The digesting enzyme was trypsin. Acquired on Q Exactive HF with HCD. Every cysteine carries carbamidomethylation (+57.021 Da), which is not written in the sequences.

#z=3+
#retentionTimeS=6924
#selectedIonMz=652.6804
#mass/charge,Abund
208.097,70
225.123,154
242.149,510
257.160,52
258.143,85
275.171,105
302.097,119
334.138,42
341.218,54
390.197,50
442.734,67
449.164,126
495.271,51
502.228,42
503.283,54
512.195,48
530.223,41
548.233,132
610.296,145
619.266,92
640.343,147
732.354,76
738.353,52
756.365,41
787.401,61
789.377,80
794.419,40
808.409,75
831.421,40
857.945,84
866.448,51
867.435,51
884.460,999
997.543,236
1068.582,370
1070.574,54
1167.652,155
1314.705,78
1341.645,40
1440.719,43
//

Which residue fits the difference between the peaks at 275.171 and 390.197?
The gap is 115.026, which matches aspartate (D), residue mass 115.027.

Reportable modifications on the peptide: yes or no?
Yes, record deamidation on N4.

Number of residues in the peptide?
Its length is 17 residues.

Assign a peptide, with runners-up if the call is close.
- LQVN(+0.98)GEFVALPFHLDQK (prob. 0.95)

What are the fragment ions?
y2 275.17, y3 390.20, y4 503.28, y5 640.34, y7 884.46, y7++ 442.73, y8 997.54, y9 1068.58, y10 1167.65, y14++ 808.41, y15++ 857.95, b2 242.15, b3 341.22, b7 789.38, y2-H2O 257.16, y2-NH3 258.14, y7-H2O 866.45, y7-NH3 867.44, b2-NH3 225.12, internal-N(+0.98)GE 302.10, internal-GEF 334.14, internal-N(+0.98)GEF 449.16, internal-LPFH 495.27, internal-PFHLD 610.30, internal-PFHLDQ 738.35

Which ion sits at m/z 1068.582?
m/z 1068.582, ion y9, the last 9 residues (ALPFHLDQK), charge 1+.

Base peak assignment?
Peak m/z 884.460 -> y7: the last 7 residues (PFHLDQK), charge 1+.

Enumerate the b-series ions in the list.
b2, b3 and b7.

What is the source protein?
Mucin-2 (Fcgbp, E9Q9C6, Mus musculus), residues 1731 to 1747.